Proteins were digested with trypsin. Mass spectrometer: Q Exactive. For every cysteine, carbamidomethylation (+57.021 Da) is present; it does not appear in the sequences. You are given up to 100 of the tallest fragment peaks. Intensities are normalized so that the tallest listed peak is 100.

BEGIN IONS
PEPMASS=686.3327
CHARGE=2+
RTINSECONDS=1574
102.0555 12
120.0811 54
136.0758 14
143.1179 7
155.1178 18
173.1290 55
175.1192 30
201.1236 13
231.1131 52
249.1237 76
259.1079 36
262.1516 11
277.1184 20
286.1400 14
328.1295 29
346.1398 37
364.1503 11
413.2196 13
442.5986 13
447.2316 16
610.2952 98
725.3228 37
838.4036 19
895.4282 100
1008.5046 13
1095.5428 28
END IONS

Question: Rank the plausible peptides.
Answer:
1. EFSIGLDYGQSR [0.99]

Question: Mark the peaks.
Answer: 102.0555 = a1; 120.0811 = imm(F); 136.0758 = imm(Y); 173.1290 = internal-SI-CO; 175.1192 = y1; 201.1236 = internal-SI; 249.1237 = a2; 259.1079 = b2-H2O; 262.1516 = y2; 277.1184 = b2; 286.1400 = internal-GLD; 346.1398 = b3-H2O; 364.1503 = b3; 447.2316 = y4; 610.2952 = y5; 725.3228 = y6; 838.4036 = y7; 895.4282 = y8; 1008.5046 = y9; 1095.5428 = y10

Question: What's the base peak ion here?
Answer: The signal at m/z 895.4282 corresponds to y8, namely the last 8 residues (GLDYGQSR), charge 1+.